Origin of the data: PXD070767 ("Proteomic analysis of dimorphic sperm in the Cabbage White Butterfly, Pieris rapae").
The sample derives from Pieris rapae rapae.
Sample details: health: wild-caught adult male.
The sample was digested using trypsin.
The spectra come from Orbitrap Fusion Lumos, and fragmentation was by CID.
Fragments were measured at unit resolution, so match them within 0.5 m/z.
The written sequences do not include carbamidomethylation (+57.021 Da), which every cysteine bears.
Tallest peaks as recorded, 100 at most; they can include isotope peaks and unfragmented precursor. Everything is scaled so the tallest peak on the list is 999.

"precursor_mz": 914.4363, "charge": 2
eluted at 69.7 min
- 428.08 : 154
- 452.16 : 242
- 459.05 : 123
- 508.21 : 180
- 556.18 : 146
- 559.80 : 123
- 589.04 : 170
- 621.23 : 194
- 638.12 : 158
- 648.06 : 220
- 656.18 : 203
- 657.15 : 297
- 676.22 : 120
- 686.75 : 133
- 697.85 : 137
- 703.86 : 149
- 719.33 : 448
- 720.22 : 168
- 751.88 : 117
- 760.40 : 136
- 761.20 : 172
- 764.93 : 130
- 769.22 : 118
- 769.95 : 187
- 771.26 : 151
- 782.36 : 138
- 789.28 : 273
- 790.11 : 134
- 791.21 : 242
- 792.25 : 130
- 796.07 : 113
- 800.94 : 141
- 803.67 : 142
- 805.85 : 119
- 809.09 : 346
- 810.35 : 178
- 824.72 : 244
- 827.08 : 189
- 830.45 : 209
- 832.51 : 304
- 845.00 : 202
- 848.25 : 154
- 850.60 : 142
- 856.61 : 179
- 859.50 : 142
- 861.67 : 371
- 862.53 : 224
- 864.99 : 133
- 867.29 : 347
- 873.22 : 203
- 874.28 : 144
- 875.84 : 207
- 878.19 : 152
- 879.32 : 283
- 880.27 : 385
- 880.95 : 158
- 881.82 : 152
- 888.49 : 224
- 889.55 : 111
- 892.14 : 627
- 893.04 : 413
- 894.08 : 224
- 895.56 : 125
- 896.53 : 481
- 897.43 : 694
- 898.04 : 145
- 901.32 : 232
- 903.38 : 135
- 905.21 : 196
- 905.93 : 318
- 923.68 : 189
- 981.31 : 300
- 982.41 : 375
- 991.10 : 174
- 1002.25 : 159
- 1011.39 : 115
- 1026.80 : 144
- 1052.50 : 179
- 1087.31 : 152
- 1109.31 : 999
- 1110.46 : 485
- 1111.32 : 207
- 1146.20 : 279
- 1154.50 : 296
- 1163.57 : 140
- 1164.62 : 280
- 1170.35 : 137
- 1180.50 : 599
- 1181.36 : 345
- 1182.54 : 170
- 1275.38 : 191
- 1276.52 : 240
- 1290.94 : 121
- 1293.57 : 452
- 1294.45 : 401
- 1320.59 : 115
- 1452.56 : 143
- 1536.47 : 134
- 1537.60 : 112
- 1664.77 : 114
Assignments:
ion	m/z
y5	638.12
y7	867.29
y8	981.31
y9	1052.50
y10	1109.31
y11	1180.50
y12	1293.57
y15	1664.77
b5	648.06
b6	719.33
b13	1452.56
y5-NH3	621.23
y12-NH3	1276.52
b12-NH3	1320.59
y14 or b14-NH3	1536.47
parent-H2O(2+)	905.21
b6 iso1	720.22
y10 iso1	1110.46
y11 iso1	1181.36
y12 iso1	1294.45
Best candidate: YQGWLAGANTQFDTQK (99%)
Chemical formula: C82H118N22O26
Precursor error: -0.4 ppm
Bond coverage: 9 of 15
Observed mass: 1826.858 Da
Residues the ladder does not order: Q2-W4, T10-Q11, F12-D13, T14-K16